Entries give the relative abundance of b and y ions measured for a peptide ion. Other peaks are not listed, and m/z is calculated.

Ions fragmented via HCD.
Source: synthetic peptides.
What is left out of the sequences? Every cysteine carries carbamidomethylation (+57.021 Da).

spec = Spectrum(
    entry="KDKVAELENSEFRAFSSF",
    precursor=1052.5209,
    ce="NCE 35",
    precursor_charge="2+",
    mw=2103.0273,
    peaks=[(166.086, 107, "y1+"), (244.129, 999, "b2+"), (253.118, 123, "y2+"), (340.150, 49, "y3+"), (372.224, 761, "b3+"), (471.293, 600, "b4+"), (542.330, 498, "b5+"), (671.372, 432, "b6+"), (714.357, 231, "y6+"), (773.897, 125, "b13++"), (784.456, 357, "b7+"), (809.415, 76, "b14++"), (817.378, 21, "y14++"), (861.425, 501, "y7+"), (882.949, 99, "b15++"), (913.499, 167, "b8+"), (926.465, 72, "b16++"), (930.960, 237, "y16++"), (969.981, 62, "b17++"), (988.473, 93, "y17++"), (990.468, 157, "y8+"), (1027.542, 68, "b9+"), (1077.500, 299, "y9+"), (1114.574, 23, "b10+"), (1191.543, 478, "y10+"), (1243.616, 43, "b11+"), (1320.585, 449, "y11+"), (1433.670, 301, "y12+"), (1562.712, 113, "y13+"), (1633.749, 124, "y14+")]
)

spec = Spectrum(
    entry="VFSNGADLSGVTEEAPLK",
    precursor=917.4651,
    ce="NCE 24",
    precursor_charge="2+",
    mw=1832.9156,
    peaks=[(147.113, 62, "y1+"), (247.144, 236, "b2+"), (260.197, 16, "y2+"), (334.176, 91, "b3+"), (357.250, 508, "y3+"), (428.287, 238, "y4+"), (448.219, 57, "b4+"), (505.241, 63, "b5+"), (557.329, 103, "y5+"), (576.278, 96, "b6+"), (686.372, 95, "y6+"), (691.305, 148, "b7+"), (693.859, 29, "y14++"), (750.881, 84, "y15++"), (787.420, 428, "y7+"), (794.397, 455, "y16++"), (804.389, 110, "b8+"), (867.931, 151, "y17++"), (886.488, 97, "y8+"), (891.421, 83, "b9+"), (943.509, 635, "y9+"), (948.442, 44, "b10+"), (1030.542, 999, "y10+"), (1047.510, 96, "b11+"), (1143.626, 354, "y11+"), (1148.558, 22, "b12+"), (1258.652, 643, "y12+"), (1277.601, 14, "b13+"), (1329.690, 159, "y13+"), (1386.711, 253, "y14+"), (1406.643, 38, "b14+"), (1477.681, 72, "b15+"), (1500.754, 95, "y15+"), (1587.786, 240, "y16+"), (1687.817, 13, "b17+")]
)

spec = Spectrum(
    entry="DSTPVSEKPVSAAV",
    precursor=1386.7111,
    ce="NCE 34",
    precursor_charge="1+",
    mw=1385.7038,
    peaks=[(189.123, 62, "y2+"), (203.066, 16, "b2+"), (304.114, 147, "b3+"), (347.193, 75, "y4+"), (401.167, 219, "b4+"), (446.261, 16, "y5+"), (500.235, 471, "b5+"), (543.314, 894, "y6+"), (587.267, 217, "b6+"), (671.409, 999, "y7+"), (716.310, 334, "b7+"), (800.451, 153, "y8+"), (844.405, 157, "b8+"), (887.483, 343, "y9+"), (941.457, 286, "b9+"), (986.552, 14, "y10+"), (1040.526, 265, "b10+"), (1083.604, 425, "y11+"), (1127.558, 88, "b11+"), (1184.652, 36, "y12+"), (1198.595, 155, "b12+"), (1269.632, 109, "b13+"), (1271.684, 77, "y13+")]
)

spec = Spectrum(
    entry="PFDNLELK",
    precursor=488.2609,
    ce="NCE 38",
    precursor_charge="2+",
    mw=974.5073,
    peaks=[(147.113, 905, "y1+"), (245.128, 261, "b2+"), (260.197, 999, "y2+"), (360.155, 456, "b3+"), (389.239, 355, "y3+"), (474.198, 521, "b4+"), (502.324, 203, "y4+"), (587.282, 260, "b5+"), (616.366, 320, "y5+"), (716.325, 101, "b6+"), (731.393, 570, "y6+"), (878.462, 743, "y7+")]
)

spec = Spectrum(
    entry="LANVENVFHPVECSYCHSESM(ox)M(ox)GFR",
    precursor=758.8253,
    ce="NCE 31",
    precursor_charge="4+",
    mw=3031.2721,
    peaks=[(175.119, 145, "y1+"), (185.128, 999, "b2+"), (299.171, 679, "b3+"), (379.209, 68, "y3+"), (398.240, 124, "b4+"), (526.244, 59, "y4+"), (557.226, 147, "y9++"), (637.242, 69, "y10++"), (670.260, 85, "y16+++"), (673.280, 62, "y5+"), (715.946, 146, "y17+++"), (760.312, 116, "y6+"), (764.969, 66, "y18+++"), (836.006, 230, "y20+++"), (836.352, 308, "b21+++"), (842.305, 75, "y13++"), (879.020, 615, "y21+++"), (889.354, 95, "y7+"), (906.826, 81, "y14++"), (912.043, 215, "y22+++"), (950.058, 376, "y23+++"), (953.394, 108, "b24+++"), (956.360, 100, "y15++"), (973.737, 144, "y24+++"), (976.386, 202, "y8+"), (1004.886, 907, "y16++"), (1073.416, 170, "y17++"), (1113.445, 118, "y9+"), (1146.950, 180, "y18++"), (1253.506, 58, "y20++"), (1254.025, 89, "b21++")]
)